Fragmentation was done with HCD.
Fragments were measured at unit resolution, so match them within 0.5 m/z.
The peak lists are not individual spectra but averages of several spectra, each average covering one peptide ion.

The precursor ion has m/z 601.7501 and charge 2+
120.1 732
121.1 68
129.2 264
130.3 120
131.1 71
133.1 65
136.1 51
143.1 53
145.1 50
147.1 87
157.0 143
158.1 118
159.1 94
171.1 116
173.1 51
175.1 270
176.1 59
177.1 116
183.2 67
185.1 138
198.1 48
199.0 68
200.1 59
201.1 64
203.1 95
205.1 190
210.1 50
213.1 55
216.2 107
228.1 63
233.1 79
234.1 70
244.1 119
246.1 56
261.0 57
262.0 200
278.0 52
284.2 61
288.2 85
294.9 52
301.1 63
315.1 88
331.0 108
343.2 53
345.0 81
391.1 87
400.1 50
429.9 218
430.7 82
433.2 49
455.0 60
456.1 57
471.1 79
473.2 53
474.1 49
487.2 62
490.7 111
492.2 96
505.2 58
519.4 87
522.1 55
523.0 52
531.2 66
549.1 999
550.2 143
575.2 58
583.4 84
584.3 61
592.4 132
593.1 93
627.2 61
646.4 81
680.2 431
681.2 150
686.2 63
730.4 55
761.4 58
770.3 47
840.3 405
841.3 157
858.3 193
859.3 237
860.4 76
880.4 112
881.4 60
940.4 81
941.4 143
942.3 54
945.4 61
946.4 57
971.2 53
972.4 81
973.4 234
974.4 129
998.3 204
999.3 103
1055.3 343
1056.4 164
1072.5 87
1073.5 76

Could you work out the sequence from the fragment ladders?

In neutral form, the 2+ precursor at m/z 601.7501 has a mass of 1201.486 Da.

y ladder, starting at 19.018 for water plus a proton, read from the C-terminus:
y1 175.1: +156.1 = R
y3 391.1: +216.0 = tentatively C + L/I, or D + T, or E + S, order unknown
y4 492.2: +101.1 = T
y5 549.1: +56.9 = G
y6 680.2: +131.1 = M
y 840.3: +160.1 = tentatively C + G, order unknown
y 941.4: +101.1 = T
y 998.3: +56.9 = G
y 1055.3: +57.0 = G
From the final y ion to the whole peptide (MH+): 147.2 = F

b ladder, read from the N-terminal end, beginning with a proton (1.007):
b2 205.1: +204.1 = tentatively C + T, or F + G, or G + M(+15.99), order unknown
b3 262.0: +56.9 = G

Putting the steps together: FGGT{160.1}MGT{216.0}R. This is not a full sequence.

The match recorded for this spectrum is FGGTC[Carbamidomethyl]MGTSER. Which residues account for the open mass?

160.1 Da is C[Carbamidomethyl], whose residues add up to 160.031.
216.0 Da is SE, whose residues add up to 216.075.
Peptide mass: 1201.486 Da (calculated).

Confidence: confident, 99%
Matched peaks: 157.0 -> y1-H2O, 175.1 -> y1, 177.1 -> a2, 205.1 -> b2, 244.1 -> b3-H2O, 262.0 -> b3, 345.0 -> b4-H2O, 391.1 -> y3, 471.1 -> y8(2+), 492.2 -> y4, 505.2 -> b5-H2O, 531.2 -> y5-H2O, 549.1 -> y5, 550.2 -> y5 13C, 680.2 -> y6, 681.2 -> y6 13C, 840.3 -> y7, 841.3 -> y7 13C, 941.4 -> y8, 942.3 -> y8 13C, 998.3 -> y9, 999.3 -> y9 13C, 1055.3 -> y10, 1056.4 -> y10 13C